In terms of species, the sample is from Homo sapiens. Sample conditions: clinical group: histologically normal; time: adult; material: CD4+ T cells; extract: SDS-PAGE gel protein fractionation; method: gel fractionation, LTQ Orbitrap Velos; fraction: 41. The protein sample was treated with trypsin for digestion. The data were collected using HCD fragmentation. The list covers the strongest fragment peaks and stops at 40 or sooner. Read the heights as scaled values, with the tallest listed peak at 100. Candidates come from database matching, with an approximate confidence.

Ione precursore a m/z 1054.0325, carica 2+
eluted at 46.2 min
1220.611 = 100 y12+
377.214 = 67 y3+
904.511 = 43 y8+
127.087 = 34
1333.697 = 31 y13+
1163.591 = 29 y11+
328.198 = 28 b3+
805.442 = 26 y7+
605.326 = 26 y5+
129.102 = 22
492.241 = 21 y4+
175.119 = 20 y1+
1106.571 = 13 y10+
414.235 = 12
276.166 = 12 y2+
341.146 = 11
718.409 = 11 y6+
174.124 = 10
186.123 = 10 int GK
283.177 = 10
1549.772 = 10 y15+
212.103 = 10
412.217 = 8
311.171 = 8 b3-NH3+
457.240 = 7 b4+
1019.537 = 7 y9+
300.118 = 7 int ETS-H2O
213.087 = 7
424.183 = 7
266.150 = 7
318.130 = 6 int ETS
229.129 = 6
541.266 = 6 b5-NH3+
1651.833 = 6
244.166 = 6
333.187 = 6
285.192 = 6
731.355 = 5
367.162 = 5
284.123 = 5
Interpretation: [Carbamyl]-VGKETSELGGSDVSILDTTR
Estimated confidence: secure, 99%
Modifications: carbamylation on the N-terminus | Theoretical neutral mass: 2106.0441 Da | Precursor error: +3.0 ppm | Organism: Homo sapiens | Observed mass: 2106.050 Da